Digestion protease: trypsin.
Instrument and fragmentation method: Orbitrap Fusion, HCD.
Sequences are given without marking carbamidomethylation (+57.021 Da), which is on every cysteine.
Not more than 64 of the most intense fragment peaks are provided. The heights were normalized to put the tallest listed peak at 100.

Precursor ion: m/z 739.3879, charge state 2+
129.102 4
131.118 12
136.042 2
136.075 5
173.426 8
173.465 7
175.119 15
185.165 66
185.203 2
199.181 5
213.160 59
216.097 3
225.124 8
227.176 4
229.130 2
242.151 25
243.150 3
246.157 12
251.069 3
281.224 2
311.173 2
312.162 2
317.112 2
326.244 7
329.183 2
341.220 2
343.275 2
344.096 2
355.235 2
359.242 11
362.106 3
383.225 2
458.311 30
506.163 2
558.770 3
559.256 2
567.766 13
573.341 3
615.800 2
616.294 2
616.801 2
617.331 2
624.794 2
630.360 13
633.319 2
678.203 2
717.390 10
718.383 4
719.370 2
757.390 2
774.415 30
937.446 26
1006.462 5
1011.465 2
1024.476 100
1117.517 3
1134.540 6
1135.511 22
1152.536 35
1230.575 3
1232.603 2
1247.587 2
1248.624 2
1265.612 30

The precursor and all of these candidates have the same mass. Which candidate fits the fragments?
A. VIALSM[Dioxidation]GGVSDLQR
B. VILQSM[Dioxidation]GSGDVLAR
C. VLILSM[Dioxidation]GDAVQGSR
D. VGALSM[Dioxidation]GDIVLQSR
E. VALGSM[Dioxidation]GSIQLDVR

Answer B: VILQSM[Dioxidation]GSGDVLAR.

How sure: 90%
Peaks accounted for: y1 (175.119), a2 (185.165), int. IL-CO (199.181), b2 (213.160), int. QS (216.097), int. IL (227.176), y2-NH3 (229.130), int. LQ (242.151), y2 (246.157), int. SM[Dioxidation] (251.069), int. LQS-H2O (311.173), int. GSGD (317.112), b3 (326.244), int. LQS (329.183), int. ILQ (355.235), y3 (359.242), y4 (458.311), y11-H2O^2+ (567.766), y5 (573.341), y12-NH3^2+ (624.794), y6 (630.360), y12^2+ (633.319), y7 (717.390), y8-NH3 (757.390), y8 (774.415), y9 (937.446), y10-H2O (1006.462), y10 (1024.476), y11-H2O (1134.540), y11-NH3 (1135.511), y11 (1152.536), y12 (1265.612)